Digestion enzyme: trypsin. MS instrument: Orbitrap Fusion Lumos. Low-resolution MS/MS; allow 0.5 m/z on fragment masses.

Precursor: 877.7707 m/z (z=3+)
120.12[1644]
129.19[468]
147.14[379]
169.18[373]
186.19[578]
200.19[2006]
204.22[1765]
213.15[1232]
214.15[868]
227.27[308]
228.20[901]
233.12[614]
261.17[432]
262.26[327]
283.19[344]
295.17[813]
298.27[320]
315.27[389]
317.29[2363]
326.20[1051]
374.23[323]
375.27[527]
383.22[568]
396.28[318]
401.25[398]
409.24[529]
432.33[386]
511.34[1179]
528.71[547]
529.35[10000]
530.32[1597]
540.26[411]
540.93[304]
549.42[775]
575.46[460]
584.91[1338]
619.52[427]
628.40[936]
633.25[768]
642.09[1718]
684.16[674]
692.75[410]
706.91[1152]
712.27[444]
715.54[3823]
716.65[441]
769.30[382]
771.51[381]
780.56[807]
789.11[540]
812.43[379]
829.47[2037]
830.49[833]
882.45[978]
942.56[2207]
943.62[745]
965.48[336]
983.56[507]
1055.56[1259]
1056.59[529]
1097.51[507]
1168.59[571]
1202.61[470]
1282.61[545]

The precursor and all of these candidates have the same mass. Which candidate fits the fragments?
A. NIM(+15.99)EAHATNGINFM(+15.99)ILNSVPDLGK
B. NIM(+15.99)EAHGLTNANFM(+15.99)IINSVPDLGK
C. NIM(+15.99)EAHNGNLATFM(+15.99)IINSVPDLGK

(B)

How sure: firm, 99%
Fragment ions:
  147.14 y(1)
  204.22 y(2)
  317.29 y(3)
  432.33 y(4)
  529.35 y(5)
  628.40 y(6)
  829.47 y(8)
  942.56 y(9)
  1055.56 y(10)
  228.20 b(2)
  375.27 b(3)
  712.27 b(6)
  769.30 b(7)
  882.45 b(8)
  983.56 b(9)
  1097.51 b(10)
  549.42 b(10)++
  1168.59 b(11)
  584.91 b(11)++
  1282.61 b(12)
  642.09 b(12)++
  789.11 b(14)++
  129.19 y(1)-H2O
  186.19 y(2)-H2O
  511.34 y(5)-H2O
  812.43 y(8)-NH3
  965.48 b(9)-H2O
  200.19 a(2)
  715.54 y(7) or b(13)++
  120.12 F immonium
  530.32 y(5) isotope
  830.49 y(8) isotope
  943.62 y(9) isotope
  1056.59 y(10) isotope